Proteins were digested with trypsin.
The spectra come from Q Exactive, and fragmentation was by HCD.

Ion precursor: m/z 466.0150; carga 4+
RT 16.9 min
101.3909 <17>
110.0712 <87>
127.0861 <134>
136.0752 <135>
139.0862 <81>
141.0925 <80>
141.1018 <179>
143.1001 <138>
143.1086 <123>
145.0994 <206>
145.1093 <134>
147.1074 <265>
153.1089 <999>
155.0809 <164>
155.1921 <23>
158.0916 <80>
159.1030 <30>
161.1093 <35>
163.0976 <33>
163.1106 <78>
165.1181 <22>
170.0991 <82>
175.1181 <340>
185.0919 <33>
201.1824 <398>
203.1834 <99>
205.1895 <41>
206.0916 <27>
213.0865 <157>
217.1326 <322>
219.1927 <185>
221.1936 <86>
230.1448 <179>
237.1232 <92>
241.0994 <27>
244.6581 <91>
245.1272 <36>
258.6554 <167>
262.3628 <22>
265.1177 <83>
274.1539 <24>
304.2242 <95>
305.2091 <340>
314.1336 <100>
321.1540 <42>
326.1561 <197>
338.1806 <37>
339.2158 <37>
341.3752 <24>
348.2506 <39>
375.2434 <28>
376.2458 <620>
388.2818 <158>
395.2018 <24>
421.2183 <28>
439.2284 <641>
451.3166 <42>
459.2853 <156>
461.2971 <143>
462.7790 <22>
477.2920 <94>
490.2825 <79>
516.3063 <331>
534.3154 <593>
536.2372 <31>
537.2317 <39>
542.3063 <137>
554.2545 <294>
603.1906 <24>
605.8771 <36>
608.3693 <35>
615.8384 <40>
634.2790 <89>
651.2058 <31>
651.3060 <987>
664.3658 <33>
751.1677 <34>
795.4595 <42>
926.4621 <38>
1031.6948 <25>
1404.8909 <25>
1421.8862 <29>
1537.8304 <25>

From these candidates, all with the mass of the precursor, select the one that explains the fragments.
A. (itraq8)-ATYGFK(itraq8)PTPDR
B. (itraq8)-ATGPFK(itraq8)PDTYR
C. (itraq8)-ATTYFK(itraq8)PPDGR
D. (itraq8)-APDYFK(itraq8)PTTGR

Choose B, (itraq8)-ATGPFK(itraq8)PDTYR. For the b and y ions, the match counts are 3 for A, 13 for B, 3 for C and 2 for D.

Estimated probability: 99%
Fragment matches:
175.12,y1
338.18,y2
439.23,y3
554.25,y4
651.31,y5
326.16,y5^2+
542.31,y6^2+
615.84,y7^2+
664.37,y8^2+
376.25,b1
477.29,b2
534.32,b3
605.88,b6^2+
158.09,y1-17
321.15,y2-17
421.22,y3-18
537.23,y4-17
634.28,y5-17
459.29,b2-18
516.31,b3-18
348.25,a1
127.09,GP-28 internal
155.08,GP internal
185.09,PD-28 internal
213.09,PD internal
217.13,PF-28 internal
237.12,TY-28 internal
245.13,PF internal
265.12,TY internal
314.13,PDT internal
136.08,imm Y
305.21,whole tag